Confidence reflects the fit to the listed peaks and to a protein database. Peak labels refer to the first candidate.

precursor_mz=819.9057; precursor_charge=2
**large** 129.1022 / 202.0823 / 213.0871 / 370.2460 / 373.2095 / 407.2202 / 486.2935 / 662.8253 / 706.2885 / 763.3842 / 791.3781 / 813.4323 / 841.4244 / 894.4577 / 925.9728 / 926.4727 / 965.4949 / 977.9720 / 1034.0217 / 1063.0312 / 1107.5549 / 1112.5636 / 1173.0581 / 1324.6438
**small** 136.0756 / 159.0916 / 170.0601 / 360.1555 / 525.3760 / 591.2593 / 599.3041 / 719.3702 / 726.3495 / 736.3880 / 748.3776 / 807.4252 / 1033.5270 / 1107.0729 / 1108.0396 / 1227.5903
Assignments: y1-H2O 129.1022, imm Y 136.0756, b2 202.0823, int(PDF) 360.1555, y4 486.2935, y12++ 662.8253, y13++ 719.3702, y6 736.3880, y7 807.4252, y8 894.4577, y9 965.4949, y10 1112.5636, y11 1227.5903, y12 1324.6438
Proposed peptide: SNIPDFASASYPEIK
Est. probability: 99%
Could also be: nothing close
Molecular formula: C74H111N17O25
Calculated monoisotopic mass: 1637.7937 Da
Precursor error: +1.9 ppm
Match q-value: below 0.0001
Protein: methylmalonyl-CoA mutase (Amuc_1983, B2UNS8)
Residues: 2-16
Species: Akkermansia muciniphila
Measured neutral mass: 1637.797 Da

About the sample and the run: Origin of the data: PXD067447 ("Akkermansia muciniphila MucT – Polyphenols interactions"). Species sampled: Akkermansia muciniphila ATCC BAA-835. Sample details: strain: MucT (ATCC BAA-835); material: cells; medium: basal medium; treatment: vehicle control; time: 12 h. Protease: trypsin. Instrument: Orbitrap Exploris 480 (fragmentation by HCD).